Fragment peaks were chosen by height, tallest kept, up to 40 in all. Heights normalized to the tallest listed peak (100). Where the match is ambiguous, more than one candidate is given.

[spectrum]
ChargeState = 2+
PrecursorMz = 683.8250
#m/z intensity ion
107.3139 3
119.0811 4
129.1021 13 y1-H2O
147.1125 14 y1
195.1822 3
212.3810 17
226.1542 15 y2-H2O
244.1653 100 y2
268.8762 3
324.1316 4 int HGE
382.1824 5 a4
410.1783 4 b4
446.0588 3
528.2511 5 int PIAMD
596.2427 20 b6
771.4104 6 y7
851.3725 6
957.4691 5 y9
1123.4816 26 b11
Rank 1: ASNHGEPIAMDPK [90%]
Elemental formula: C57H91N17O20S | Calculated mass: 1365.6347 Da | Matched intensity: 85% | Cleavages seen: 4 of 12 | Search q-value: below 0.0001 | Source protein: Septum site-determining protein MinD (minD, Q01464) | Location: 213-225 | Taxon: Bacillus subtilis | Neutral mass: 1365.635 Da | Residues the ladder does not order: A1-H4, G5-E6, P7-D11

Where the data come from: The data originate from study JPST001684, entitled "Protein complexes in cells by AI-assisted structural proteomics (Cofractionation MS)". Organism: Bacillus subtilis subsp. subtilis str. 168. Protein digestion was performed with trypsin. The instrument in this experiment was Q Exactive.